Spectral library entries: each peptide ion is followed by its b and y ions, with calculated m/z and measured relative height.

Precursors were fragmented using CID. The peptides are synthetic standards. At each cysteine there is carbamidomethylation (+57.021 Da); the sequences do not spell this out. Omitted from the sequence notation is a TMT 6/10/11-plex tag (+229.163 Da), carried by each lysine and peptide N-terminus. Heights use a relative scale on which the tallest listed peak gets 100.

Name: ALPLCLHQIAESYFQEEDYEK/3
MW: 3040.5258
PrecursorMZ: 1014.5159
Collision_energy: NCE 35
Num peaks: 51
301.207 4 b1
376.276 18 y1
414.291 14 b2
505.318 15 y2
511.344 2 b3
517.805 23 b7^2+
581.834 100 b8^2+
585.280 1 y7^2+
624.428 14 b4
638.376 59 b9^2+
658.814 2 y8^2+
668.382 33 y3
673.894 29 b10^2+
738.416 80 b11^2+
740.346 2 y9^2+
781.932 32 b12^2+
783.409 30 y4
784.459 26 b5
848.383 2 y11^2+
863.463 21 b13^2+
883.902 3 y12^2+
897.543 31 b6
912.451 33 y5
936.998 46 b14^2+
940.444 5 y13^2+
1001.027 28 b15^2+
1004.473 2 y14^2+
1034.602 18 b7
1041.494 37 y6
1065.548 42 b16^2+
1073.002 11 y15^2+
1129.544 2 y16^2+
1130.069 31 b17^2+
1162.660 6 b8
1169.552 30 y7
1187.583 48 b18^2+
1209.560 3 y17^2+
1269.115 11 b19^2+
1275.745 9 b9
1314.628 12 y19^2+
1316.621 53 y8
1333.636 56 b20^2+
1346.782 2 b10
1371.170 2 y20^2+
1475.824 5 b11
1479.684 25 y9
1566.716 31 y10
1695.759 12 y11
1766.796 16 y12
1872.988 2 b14
1879.880 8 y13

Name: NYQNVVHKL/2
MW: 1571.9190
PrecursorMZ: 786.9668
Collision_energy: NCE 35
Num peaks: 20
344.213 17 b1
412.781 2 y5^2+
469.803 11 y6^2+
489.360 22 y2
507.276 8 b2
533.832 3 y7^2+
542.790 6 b7^2+
615.364 4 y8^2+
626.419 30 y3
635.335 14 b3
721.419 100 b8^2+
725.487 37 y4
749.378 61 b4
824.556 6 y5
848.446 22 b5
938.598 8 y6
947.515 29 b6
1066.657 7 y7
1084.574 16 b7
1229.720 8 y8

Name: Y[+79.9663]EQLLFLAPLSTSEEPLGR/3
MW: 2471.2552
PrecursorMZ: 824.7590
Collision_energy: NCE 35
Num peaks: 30
345.224 2 y3
350.685 1 y6^2+
442.277 74 y4
444.725 2 y8^2+
473.200 51 b1
488.241 3 y9^2+
571.320 35 y5
593.309 91 y11^2+
602.242 5 b2
628.828 17 y12^2+
685.370 10 y13^2+
700.362 39 y6
730.301 11 b3
758.904 20 y14^2+
787.394 55 y7
815.446 24 y15^2+
843.385 28 b4
888.442 31 y8
956.469 61 b5
975.474 27 y9
1000.539 55 y18^2+
1088.558 5 y10
1103.538 30 b6
1185.611 98 y11
1216.622 45 b7
1256.648 14 y12
1287.659 100 b8
1369.732 3 y13
1497.796 3 b10
1516.801 1 y14